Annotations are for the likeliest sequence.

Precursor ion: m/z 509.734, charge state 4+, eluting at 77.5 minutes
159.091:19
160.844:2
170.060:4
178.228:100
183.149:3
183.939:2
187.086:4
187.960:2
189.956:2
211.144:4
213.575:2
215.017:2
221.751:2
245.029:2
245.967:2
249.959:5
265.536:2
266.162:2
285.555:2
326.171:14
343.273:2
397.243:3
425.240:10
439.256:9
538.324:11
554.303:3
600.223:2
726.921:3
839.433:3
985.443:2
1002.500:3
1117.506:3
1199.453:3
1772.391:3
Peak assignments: 600.22: y10++ | 211.14: b2+ +IP | 439.26: b4+ +LD | 538.32: b5+ +V | 266.16: y2-H2O+ | 183.15: a2+ | 326.17: int. PLD | 425.24: int. PLDV | 159.09: Imm-W
Plausible peptides:
1. IPLDVIWNDDDHM(+15.99)DGHK: 90%
PTMs: oxidation on M13 | Chemical formula: C88H130N24O30S | Calculated monoisotopic mass: 2034.9105 Da | Explained intensity: 31% | Backbone bonds with an ion: 4 of 16 | Observed mass: 2034.907 Da | Stretches of unproven order: I1-P2, L3-D4, I6-W7, N8-K17

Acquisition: The sample derives from Arabidopsis thaliana. Recorded for this sample: strain: Col-0; method: IP-MS, 140 min gradient, Orbitrap. The peptides result from digestion with trypsin. For these spectra the fragmentation method was HCD.